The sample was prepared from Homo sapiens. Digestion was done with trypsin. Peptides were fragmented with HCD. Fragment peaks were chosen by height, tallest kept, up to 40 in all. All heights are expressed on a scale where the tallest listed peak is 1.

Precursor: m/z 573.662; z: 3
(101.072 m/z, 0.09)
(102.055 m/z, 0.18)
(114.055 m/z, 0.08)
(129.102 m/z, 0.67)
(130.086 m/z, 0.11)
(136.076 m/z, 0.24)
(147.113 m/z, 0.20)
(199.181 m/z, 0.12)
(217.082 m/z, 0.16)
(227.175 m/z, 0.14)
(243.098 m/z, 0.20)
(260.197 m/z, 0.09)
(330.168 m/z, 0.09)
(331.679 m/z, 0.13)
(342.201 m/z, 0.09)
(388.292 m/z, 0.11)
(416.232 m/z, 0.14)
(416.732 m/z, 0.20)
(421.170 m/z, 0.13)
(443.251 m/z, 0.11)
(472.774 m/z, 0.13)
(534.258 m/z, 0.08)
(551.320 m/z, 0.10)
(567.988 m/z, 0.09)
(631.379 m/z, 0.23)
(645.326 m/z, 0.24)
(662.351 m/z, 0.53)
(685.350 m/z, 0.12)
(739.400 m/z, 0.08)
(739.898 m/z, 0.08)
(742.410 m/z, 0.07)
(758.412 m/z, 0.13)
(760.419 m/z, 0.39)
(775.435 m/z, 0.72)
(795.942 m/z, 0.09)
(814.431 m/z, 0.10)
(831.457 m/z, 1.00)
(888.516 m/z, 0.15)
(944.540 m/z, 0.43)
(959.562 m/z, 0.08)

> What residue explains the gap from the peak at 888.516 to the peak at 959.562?
Measured gap 71.046 versus residue mass 71.037: a match to alanine (A).

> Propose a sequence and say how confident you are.
KLYEQILAENEKLK 99%

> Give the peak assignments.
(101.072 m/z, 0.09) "imm(Q)"
(102.055 m/z, 0.18) "imm(E)"
(114.055 m/z, 0.08) "?"
(129.102 m/z, 0.67) "y1-H2O"
(130.086 m/z, 0.11) "y1-NH3"
(136.076 m/z, 0.24) "imm(Y)"
(147.113 m/z, 0.20) "y1"
(199.181 m/z, 0.12) "int. IL-CO"
(217.082 m/z, 0.16) "?"
(227.175 m/z, 0.14) "int. IL"
(243.098 m/z, 0.20) "?"
(260.197 m/z, 0.09) "y2"
(330.168 m/z, 0.09) "?"
(331.679 m/z, 0.13) "b5 2+"
(342.201 m/z, 0.09) "?"
(388.292 m/z, 0.11) "y3"
(416.232 m/z, 0.14) "y7 2+"
(416.732 m/z, 0.20) "?"
(421.170 m/z, 0.13) "int. YEQ"
(443.251 m/z, 0.11) "?"
(472.774 m/z, 0.13) "y8 2+"
(534.258 m/z, 0.08) "int. LYEQ"
(551.320 m/z, 0.10) "?"
(567.988 m/z, 0.09) "precursor-NH3 3+"
(631.379 m/z, 0.23) "y5"
(645.326 m/z, 0.24) "b5-NH3"
(662.351 m/z, 0.53) "b5"
(685.350 m/z, 0.12) "?"
(739.400 m/z, 0.08) "y12 2+"
(739.898 m/z, 0.08) "y12 2+ 13C"
(742.410 m/z, 0.07) "y6-H2O"
(758.412 m/z, 0.13) "b6-NH3"
(760.419 m/z, 0.39) "y6"
(775.435 m/z, 0.72) "b6"
(795.942 m/z, 0.09) "y13 2+"
(814.431 m/z, 0.10) "y7-NH3"
(831.457 m/z, 1.00) "y7"
(888.516 m/z, 0.15) "b7"
(944.540 m/z, 0.43) "y8"
(959.562 m/z, 0.08) "b8"

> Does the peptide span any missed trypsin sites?
2, namely after K1 and K12.

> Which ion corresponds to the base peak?
mz=831.457; ion=y7; description=the last 7 residues (AENEKLK), charge 1+

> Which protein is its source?
Protein phosphatase 1 regulatory subunit 12A (PPP1R12A, O14974), residues 934 to 947.

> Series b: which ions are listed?
b5, b6, b7 and b8.